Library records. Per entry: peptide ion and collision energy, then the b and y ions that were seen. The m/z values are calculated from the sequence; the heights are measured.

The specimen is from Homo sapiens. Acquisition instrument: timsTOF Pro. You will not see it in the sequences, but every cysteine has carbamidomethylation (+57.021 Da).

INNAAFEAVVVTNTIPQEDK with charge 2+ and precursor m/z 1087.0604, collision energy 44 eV
> m/z 228.134 I 50 b2
> m/z 262.140 I 29 y2
> m/z 342.177 I 33 b3
> m/z 391.182 I 14 y3
> m/z 413.214 I 25 b4
> m/z 484.251 I 22 b5
> m/z 519.241 I 23 y4
> m/z 616.294 I 100 y5
> m/z 631.320 I 11 b6
> m/z 729.378 I 11 y6
> m/z 760.362 I 20 b7
> m/z 830.425 I 23 y7
> m/z 831.400 I 22 b8
> m/z 930.468 I 5 b9
> m/z 944.468 I 32 y8
> m/z 1029.536 I 24 b10
> m/z 1045.516 I 25 y9
> m/z 1128.605 I 16 b11
> m/z 1144.584 I 27 y10
> m/z 1243.653 I 27 y11
> m/z 1342.721 I 16 y12
> m/z 1343.695 I 12 b13
> m/z 1444.743 I 22 b14
> m/z 1542.801 I 10 y14

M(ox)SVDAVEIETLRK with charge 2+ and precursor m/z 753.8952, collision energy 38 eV
> m/z 235.075 I 21 b2
> m/z 303.214 I 19 y2
> m/z 334.143 I 30 b3
> m/z 416.298 I 26 y3
> m/z 449.170 I 56 b4
> m/z 517.346 I 60 y4
> m/z 520.207 I 78 b5
> m/z 619.276 I 26 b6
> m/z 646.388 I 35 y5
> m/z 748.318 I 24 b7
> m/z 759.472 I 43 y6
> m/z 861.402 I 30 b8
> m/z 888.515 I 100 y7
> m/z 987.583 I 77 y8
> m/z 1058.620 I 58 y9
> m/z 1173.647 I 38 y10
> m/z 1272.716 I 24 y11
> m/z 1359.748 I 5 y12

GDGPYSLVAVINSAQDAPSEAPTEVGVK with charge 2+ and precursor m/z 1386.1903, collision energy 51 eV
> m/z 303.203 I 100 y3
> m/z 402.271 I 79 y4
> m/z 531.314 I 45 y5
> m/z 690.309 I 11 b7
> m/z 729.414 I 40 y7
> m/z 789.378 I 48 b8
> m/z 800.451 I 56 y8
> m/z 860.415 I 19 b9
> m/z 959.483 I 33 b10
> m/z 1072.567 I 31 b11
> m/z 1113.579 I 11 y11
> m/z 1184.616 I 49 y12
> m/z 1186.610 I 34 b12
> m/z 1299.643 I 12 y13
> m/z 1587.765 I 47 b16

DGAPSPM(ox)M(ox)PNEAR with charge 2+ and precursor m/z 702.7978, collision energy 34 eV
> m/z 244.093 I 67 b3
> m/z 246.156 I 50 y2
> m/z 341.146 I 50 b4
> m/z 375.199 I 58 y3
> m/z 428.178 I 24 b5
> m/z 489.242 I 31 y4
> m/z 586.294 I 100 y5
> m/z 733.330 I 69 y6
> m/z 880.365 I 46 y7
> m/z 977.418 I 45 y8
> m/z 1064.450 I 46 y9
> m/z 1161.503 I 9 y10